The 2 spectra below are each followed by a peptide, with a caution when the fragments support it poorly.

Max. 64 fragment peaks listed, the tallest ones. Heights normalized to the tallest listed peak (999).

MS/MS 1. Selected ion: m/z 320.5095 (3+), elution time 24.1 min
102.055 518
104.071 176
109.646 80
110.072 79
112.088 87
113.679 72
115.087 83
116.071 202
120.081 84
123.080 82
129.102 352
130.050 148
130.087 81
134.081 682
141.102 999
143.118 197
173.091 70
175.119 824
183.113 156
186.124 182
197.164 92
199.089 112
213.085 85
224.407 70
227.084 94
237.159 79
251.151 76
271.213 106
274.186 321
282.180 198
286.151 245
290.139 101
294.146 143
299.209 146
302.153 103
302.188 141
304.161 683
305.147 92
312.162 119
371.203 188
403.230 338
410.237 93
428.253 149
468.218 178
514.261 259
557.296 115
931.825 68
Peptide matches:
* [Carbamidomethyl]-KLEEVER	low
* K[Carbamidomethyl]LEEVER	very low
* KLE[Carbamidomethyl]EVER	very low
Observed mass: 958.507 Da
Fragment annotation (best match):
mz,ion
102.055,E immonium
112.088,R-NH3 immonium
141.102,b2-H2O²⁺
175.119,y1
186.124,b1
271.213,a2
282.180,b2-NH3
286.151,y2-H2O
299.209,b2
304.161,y2
403.230,y3
410.237,b3-H2O
428.253,b3
514.261,y4-H2O
557.296,b4

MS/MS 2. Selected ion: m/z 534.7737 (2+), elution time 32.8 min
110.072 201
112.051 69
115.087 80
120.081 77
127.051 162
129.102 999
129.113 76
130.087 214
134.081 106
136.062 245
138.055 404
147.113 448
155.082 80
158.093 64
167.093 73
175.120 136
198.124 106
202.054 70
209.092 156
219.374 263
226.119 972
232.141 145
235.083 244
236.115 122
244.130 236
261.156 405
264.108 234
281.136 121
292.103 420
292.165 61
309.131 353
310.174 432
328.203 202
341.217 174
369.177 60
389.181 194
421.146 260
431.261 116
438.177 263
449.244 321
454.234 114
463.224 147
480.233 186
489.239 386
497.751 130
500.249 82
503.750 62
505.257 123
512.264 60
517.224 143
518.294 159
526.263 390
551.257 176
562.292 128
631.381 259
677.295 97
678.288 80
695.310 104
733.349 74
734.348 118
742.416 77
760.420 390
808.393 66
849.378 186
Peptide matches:
* [Carbamidomethyl]-NHELSGLNK	low
* NH[Carbamidomethyl]ELSGLNK	very low
Protein's organism: Homo sapiens | Observed mass: 1067.533 Da
Fragment annotation (best match):
mz,ion
110.072,H immonium
129.102,y1-H2O
130.087,y1-NH3
147.113,y1
244.130,y2-NH3
261.156,y2
281.136,a2
292.103,b2-NH3
309.131,b2
421.146,b3-NH3
431.261,y4
438.177,b3
449.244,y8²⁺
518.294,y5
526.263,precursor-NH3²⁺
551.257,b4
631.381,y6
677.295,b6-H2O
678.288,b6-NH3
695.310,b6
742.416,y7-H2O
760.420,y7
808.393,b7

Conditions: Species: Homo sapiens. Peptides were generated by digestion with trypsin. Acquisition details: instrument Q Exactive HF, fragmentation HCD.